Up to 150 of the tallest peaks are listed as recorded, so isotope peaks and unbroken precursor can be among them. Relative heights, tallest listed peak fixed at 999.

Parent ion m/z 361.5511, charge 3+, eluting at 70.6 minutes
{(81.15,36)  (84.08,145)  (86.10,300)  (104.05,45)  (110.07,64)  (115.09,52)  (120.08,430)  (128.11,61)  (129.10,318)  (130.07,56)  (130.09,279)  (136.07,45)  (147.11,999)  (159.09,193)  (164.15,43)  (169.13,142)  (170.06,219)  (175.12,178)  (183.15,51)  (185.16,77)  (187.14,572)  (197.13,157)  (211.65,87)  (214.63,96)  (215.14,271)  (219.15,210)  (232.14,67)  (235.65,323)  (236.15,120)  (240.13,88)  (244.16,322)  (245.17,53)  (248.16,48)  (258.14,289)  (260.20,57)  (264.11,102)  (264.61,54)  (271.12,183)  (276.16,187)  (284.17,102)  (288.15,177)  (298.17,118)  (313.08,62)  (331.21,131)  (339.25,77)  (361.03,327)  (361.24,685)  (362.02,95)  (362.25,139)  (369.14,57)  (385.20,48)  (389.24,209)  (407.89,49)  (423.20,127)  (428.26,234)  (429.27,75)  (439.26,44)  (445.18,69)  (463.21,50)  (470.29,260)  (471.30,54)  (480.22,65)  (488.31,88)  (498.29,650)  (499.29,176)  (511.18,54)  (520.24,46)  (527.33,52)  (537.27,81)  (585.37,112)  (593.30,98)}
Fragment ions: 147.11 = y1, 276.16 = y2, 389.24 = y3, 488.31 = y4, 585.37 = y5, 288.15 = b2, 385.20 = b3, 498.29 = b4, 298.17 = b5++, 129.10 = y1-H2O, 130.09 = y1-NH3, 258.14 = y2-H2O, 130.07 = y2-NH3++, 470.29 = y4-H2O, 271.12 = b2-NH3, 169.13 = int(PV-CO), 197.13 = int(PV), 439.26 = int(PVLE), 84.08 = immonium K-NH3, 86.10 = immonium L/I, 104.05 = immonium M, 471.30 = y4-H2O M+1, 499.29 = b4 M+1
Interpretation: MRPLPVLEK, 0.99
Molecular formula: C49H87N13O12S; Precursor error: -0.3 ppm; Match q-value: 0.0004; Neutral mass: 1081.631 Da; Order taken from the database: M1-R2

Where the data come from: Recorded for this sample: organism: Saccharomyces cerevisiae. Enzyme: trypsin. Fragmentation type: HCD.